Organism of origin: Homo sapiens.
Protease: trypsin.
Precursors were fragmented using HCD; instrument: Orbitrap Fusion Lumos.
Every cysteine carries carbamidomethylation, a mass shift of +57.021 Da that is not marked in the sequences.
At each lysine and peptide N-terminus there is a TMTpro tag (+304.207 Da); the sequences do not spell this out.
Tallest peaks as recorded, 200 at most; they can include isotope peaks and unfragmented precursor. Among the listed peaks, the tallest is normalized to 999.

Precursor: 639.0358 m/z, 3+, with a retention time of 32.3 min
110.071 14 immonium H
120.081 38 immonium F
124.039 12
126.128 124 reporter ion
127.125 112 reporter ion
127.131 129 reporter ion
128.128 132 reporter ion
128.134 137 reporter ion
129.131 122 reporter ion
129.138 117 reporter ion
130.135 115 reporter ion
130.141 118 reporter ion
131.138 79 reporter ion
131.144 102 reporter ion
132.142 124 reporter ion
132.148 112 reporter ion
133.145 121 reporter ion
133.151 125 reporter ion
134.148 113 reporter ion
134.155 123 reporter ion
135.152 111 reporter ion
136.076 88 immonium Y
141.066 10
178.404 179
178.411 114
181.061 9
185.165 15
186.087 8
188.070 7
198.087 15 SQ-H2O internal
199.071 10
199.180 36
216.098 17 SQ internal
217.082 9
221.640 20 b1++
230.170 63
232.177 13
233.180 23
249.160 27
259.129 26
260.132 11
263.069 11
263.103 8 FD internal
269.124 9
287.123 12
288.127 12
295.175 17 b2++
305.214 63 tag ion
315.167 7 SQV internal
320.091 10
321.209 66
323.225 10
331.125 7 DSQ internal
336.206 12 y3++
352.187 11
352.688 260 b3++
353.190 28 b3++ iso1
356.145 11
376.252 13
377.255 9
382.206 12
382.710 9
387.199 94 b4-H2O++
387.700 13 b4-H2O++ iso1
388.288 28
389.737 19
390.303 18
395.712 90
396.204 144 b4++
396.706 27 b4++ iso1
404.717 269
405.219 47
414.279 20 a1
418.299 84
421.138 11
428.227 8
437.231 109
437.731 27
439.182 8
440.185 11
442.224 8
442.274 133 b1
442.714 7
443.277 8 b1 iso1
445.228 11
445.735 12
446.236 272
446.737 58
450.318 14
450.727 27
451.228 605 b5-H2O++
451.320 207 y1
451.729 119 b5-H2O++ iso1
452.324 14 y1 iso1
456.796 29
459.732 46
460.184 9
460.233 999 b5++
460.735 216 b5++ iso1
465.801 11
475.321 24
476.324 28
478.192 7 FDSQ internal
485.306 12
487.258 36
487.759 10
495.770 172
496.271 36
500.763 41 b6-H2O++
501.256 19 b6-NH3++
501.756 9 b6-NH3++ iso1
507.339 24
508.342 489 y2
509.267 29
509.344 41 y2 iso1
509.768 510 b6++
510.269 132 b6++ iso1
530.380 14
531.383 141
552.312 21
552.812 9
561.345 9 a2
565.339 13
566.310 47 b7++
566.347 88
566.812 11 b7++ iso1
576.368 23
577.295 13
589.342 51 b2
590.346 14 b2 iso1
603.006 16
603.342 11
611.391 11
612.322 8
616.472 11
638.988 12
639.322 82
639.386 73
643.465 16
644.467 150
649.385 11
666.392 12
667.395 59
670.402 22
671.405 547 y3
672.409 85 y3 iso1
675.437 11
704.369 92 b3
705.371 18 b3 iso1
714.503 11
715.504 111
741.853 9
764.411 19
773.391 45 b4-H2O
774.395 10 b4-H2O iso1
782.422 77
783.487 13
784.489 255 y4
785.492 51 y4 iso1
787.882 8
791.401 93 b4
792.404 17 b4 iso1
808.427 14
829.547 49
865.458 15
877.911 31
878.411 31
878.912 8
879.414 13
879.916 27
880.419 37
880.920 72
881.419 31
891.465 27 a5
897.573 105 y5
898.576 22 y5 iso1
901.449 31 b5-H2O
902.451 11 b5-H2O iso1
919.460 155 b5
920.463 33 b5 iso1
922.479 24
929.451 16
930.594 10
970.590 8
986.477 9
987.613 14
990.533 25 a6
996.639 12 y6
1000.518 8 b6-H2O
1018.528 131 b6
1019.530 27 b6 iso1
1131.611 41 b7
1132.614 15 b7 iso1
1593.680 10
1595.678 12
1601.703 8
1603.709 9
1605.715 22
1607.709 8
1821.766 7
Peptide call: HFDSQVIIYGK
Est. probability: 99%
Modifications: only the fixed ones
Elemental formula: C77[13C]14H141N17[15N]4O23
Monoisotopic mass: 1914.0860 Da
Intensity explained: 68%
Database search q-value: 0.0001
Protein match: Phosphatidylinositol-3-phosphatase SAC1 (SACM1L, Q9NTJ5)
Taxon: Homo sapiens
Order taken from the database: none